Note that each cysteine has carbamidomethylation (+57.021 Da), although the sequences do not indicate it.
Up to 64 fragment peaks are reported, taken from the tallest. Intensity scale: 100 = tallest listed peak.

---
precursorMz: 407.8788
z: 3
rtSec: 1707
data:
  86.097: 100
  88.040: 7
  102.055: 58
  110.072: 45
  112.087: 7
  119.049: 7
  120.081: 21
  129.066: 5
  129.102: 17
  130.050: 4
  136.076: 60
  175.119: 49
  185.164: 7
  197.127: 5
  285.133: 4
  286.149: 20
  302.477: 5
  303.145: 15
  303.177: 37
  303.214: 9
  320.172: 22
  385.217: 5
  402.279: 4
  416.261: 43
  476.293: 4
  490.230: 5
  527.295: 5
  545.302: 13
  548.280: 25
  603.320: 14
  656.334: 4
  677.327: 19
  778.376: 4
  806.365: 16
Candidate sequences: {"YRIDEELQR": "almost certain, 99%"}
Elemental formula: C52H84N16O18; Monoisotopic mass: 1220.6149 Da; Mass error: -0.3 ppm; Backbone bonds with an ion: 6 of 8; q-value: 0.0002; Protein match: Magnesium and cobalt transport protein CorA (NMQ05_00795, A0ACD4B5Y4); Position in protein: 217-225; Observed mass: 1220.615 Da; Residues whose order the peaks leave open: Y1-R2, I3-D4
Ions assigned: immonium L/I at 86.097, immonium D at 88.040, immonium E at 102.055, immonium R-NH3 at 112.087, immonium Y at 136.076, y1 at 175.119, y2-NH3 at 286.149, b2-NH3 at 303.145, y2 at 303.177, b2 at 320.172, RID internal at 385.217, y3 at 416.261, y4-H2O at 527.295, y4 at 545.302, b4 at 548.280, y5-H2O at 656.334, b5 at 677.327, a6 at 778.376, b6 at 806.365

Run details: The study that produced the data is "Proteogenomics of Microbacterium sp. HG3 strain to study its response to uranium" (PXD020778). The biological source of the sample is Microbacterium sp. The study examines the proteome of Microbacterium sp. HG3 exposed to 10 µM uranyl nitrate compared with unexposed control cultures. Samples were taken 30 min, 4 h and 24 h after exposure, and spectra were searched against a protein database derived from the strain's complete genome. Experimental condition: strain: HG3. Proteolysis: trypsin. MS used: Q Exactive HF.